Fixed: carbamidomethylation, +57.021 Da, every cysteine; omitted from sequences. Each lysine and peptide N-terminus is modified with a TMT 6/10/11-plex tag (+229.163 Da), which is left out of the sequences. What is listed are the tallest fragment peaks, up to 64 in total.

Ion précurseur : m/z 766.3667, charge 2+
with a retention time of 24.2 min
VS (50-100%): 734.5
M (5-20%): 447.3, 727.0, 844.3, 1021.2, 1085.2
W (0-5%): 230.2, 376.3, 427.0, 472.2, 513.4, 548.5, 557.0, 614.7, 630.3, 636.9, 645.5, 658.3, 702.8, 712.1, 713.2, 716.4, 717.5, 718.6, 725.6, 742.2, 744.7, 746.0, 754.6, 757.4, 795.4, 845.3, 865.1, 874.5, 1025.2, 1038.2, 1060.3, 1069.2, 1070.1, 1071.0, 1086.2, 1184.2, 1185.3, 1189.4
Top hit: IETSYM[Oxidation]DGTNR
Estimated probability: 0.90
Alternatives: none
Modified residues: oxidation on M6
Molecular formula: C60[13C]4H103N16[15N]O24S
Calculated mass: 1530.7187 Da
Cleavages seen: 2 of 10
Protein match: Nidogen-1 (NID1, P14543)
Taxon: Homo sapiens
Observed mass: 1530.719 Da
Residues the ladder does not order: I1-E2, T3-D7, G8-R11
Ion assignments: 447.3 (y4), 472.2 (b2), 757.4 (precursor-H2O 2+)

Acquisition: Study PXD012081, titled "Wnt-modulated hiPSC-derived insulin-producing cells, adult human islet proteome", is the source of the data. This one is from Homo sapiens. Experimental condition: run type: fraction series; material: hiPSC-derived pancreatic endocrine cells and adult pancreatic islets (mixed in TMT pool); extract: basic pH reversed-phase peptide fraction. Digestion: trypsin. The mass spectrometer used was Orbitrap Fusion, with CID as the fragmentation method. MS2 resolution: low (0.5 m/z tolerance).